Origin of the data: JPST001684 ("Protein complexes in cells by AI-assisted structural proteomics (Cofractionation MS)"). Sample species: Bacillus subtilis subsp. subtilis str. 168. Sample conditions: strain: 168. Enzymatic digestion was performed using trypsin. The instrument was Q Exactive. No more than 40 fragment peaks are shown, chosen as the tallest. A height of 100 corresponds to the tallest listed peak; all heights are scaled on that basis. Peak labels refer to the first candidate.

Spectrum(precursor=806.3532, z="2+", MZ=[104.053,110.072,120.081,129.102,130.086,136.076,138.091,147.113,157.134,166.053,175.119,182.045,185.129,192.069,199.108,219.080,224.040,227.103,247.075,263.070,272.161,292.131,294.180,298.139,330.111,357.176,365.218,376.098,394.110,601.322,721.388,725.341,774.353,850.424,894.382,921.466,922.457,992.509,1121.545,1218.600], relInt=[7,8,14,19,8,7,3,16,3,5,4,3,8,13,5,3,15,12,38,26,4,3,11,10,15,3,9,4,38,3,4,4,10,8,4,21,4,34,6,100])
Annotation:
147.113 y1 +K
294.180 y2 +F
365.218 y3 +A
721.388 y6 +NLE
850.424 y7 +E
921.466 y8 +A
992.509 y9 +A
1121.545 y10 +E
1218.600 y11 +P
247.075 b2 +MD
394.110 b3 +M(ox)
129.102 y1-H2O
130.086 y1-NH3
330.111 b3-CH4SO
376.098 b3-H2O
219.080 a2
774.353 precursor-CH4SO^2
199.108 int PE-CO
227.103 int PE
263.070 int DM(ox)
298.139 int PEA
357.176 int ENL
104.053 M immonium
120.081 F immonium
Hits: {"MDM(ox)PEAAENLEAFK": "about even", "M(ox)DMPEAAENLEAFK": "about even"}
Too few site-determining ions to place the modification firmly.
Protein: GTPase Obg (obg, P20964) | Location: 284-297 | Organism: Bacillus subtilis | Precursor neutral mass: 1610.692 Da